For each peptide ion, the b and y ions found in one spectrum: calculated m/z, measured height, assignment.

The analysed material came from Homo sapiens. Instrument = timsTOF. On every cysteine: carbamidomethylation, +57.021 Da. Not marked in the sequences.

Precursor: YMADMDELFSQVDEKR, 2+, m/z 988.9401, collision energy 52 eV
295.111	19	b2
366.148	54	b3
432.257	43	y3
481.175	38	b4
547.283	76	y4
646.352	100	y5
727.243	52	b6
774.410	27	y6
856.285	65	b7
861.442	54	y7
1008.511	23	y8
1250.638	27	y10
1365.664	38	y11
1496.705	8	y12

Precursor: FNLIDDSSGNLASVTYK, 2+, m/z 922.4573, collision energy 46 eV
262.119	100	b2
375.203	32	b3
411.224	23	y3
488.287	46	b4
510.292	23	y4
597.324	25	y5
603.314	16	b5
668.361	21	y6
718.341	4	b6
781.445	29	y7
805.373	24	b7
949.426	4	b9
952.510	4	y9
1126.574	18	y11
1241.601	22	y12
1356.628	11	y13
1469.712	11	y14

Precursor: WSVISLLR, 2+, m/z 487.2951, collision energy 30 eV
401.287	18	y3
488.319	53	y4
573.303	100	b5
601.403	81	y5
700.472	51	y6
787.504	69	y7